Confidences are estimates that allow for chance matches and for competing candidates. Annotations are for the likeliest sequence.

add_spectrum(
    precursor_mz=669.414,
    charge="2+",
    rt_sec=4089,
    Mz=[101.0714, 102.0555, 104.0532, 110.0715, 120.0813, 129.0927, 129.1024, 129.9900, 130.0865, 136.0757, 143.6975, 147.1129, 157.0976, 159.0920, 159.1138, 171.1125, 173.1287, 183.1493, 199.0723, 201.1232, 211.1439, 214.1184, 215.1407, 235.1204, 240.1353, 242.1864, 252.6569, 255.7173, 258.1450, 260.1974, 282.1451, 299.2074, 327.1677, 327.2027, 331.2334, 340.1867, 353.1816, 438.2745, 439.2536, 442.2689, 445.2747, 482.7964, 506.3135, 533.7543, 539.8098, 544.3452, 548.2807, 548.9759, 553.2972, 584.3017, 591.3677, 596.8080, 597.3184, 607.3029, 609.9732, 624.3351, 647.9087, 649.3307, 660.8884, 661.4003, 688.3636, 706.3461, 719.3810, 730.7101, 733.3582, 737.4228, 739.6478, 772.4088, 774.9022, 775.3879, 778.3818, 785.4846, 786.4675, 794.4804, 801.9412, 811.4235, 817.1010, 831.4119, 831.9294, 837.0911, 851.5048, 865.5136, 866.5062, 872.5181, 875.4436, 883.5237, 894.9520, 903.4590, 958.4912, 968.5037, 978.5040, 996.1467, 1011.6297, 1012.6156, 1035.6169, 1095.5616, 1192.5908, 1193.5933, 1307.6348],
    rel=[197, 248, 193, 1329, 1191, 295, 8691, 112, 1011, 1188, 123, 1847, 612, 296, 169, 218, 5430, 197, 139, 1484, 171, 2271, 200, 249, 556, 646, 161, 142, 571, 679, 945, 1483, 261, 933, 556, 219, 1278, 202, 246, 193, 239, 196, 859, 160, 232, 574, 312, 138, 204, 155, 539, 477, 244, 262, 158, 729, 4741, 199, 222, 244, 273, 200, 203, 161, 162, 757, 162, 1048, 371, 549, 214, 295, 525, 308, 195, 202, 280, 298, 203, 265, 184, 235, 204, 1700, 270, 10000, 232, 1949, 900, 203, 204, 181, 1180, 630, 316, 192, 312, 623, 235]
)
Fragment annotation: [(147.1129, "y1"), (260.1974, "y2"), (331.2334, "y3"), (445.2747, "y4"), (544.3452, "y5"), (786.4675, "y7"), (883.5237, "y8"), (442.2689, "y8++"), (1011.6297, "y9"), (506.3135, "y9++"), (591.3677, "y11++"), (157.0976, "b1"), (214.1184, "b2"), (327.2027, "b3"), (794.4804, "b7"), (539.8098, "b10++"), (130.0865, "y1-NH3"), (242.1864, "y2-H2O"), (865.5136, "y8-H2O"), (866.5062, "y8-NH3"), (438.2745, "b4-NH3"), (129.1024, "a1"), (299.2074, "a3"), (660.8884, "p-NH3++"), (171.1125, "internal-GL"), (183.1493, "internal-PL-CO"), (211.1439, "internal-PL"), (340.1867, "internal-PLE"), (439.2536, "internal-PLEV"), (553.2972, "internal-PLEVN"), (624.3351, "internal-PLEVNA"), (102.0555, "E immonium")]
Likeliest peptide: [+43.0058]-LGLKPLEVNAIK [99%]
Modified residues: carbamylation on the N-terminus; Molecular formula: C61H108N16O17; Backbone bonds with an ion: 10 of 11; From protein: U4/U6.U5 tri-snRNP-associated protein 1 (SART1, O43290); Residues: 130-141; Protein's organism: Homo sapiens

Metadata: The sample was prepared from Homo sapiens. The sample: strain: U2OS; treatment: hydroxyurea; time: 2 h; extract: His10-SUMO-2 conjugate purification (denaturing). The sample was digested using trypsin. Fragmentation method: HCD.